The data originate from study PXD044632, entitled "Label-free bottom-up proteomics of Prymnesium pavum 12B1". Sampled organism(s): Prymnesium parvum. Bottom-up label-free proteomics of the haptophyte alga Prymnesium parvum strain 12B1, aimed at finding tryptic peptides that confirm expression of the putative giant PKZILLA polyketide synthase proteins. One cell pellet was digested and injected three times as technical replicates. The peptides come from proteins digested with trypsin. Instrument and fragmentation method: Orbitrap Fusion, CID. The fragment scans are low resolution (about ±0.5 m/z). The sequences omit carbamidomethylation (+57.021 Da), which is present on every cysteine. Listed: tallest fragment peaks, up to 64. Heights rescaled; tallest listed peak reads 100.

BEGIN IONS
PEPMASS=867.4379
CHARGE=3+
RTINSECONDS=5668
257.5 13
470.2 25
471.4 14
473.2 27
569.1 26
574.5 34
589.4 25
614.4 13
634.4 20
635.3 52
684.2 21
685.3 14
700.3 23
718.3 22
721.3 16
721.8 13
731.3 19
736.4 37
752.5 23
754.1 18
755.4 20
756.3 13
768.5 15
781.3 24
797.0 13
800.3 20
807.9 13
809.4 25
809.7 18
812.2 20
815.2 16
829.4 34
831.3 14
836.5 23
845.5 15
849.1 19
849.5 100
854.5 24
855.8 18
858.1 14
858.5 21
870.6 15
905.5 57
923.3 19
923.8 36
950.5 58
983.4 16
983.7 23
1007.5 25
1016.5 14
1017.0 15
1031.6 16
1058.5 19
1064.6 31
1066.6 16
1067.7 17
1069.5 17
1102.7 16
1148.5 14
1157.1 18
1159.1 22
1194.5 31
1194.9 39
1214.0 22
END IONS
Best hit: VIAGEVWVENPNDKVNDFTGQLR
Match confidence: 99%
Runners-up: none close
Mods: none
Molecular formula: C115H178N32O37
Calculated mass: 2599.3031 Da
Intensity explained: 34%
Protein: Phospholipid-transporting ATPase (AB1Y20_008206, A0AB34IU81)
Precursor neutral mass: 2599.292 Da
Stretches of unproven order: V1-I2, G4-E5, P11-V15, N16-D17, G20-Q21
Assigned peaks: 470.2 b5, 473.2 y4, 574.5 y5, 721.3 y6, 752.5 y13^2, 755.4 b7, 797.0 y21^3, 809.4 y14^2, 836.5 y7 or b8-H2O, 854.5 b8, 923.8 y16^2, 950.5 y8, 983.7 b9, 1017.0 y17^2, 1031.6 y9-H2O, 1064.6 b19^2, 1157.1 b21^2, 1159.1 y20^2, 1194.9 y21^2, 1214.0 b22^2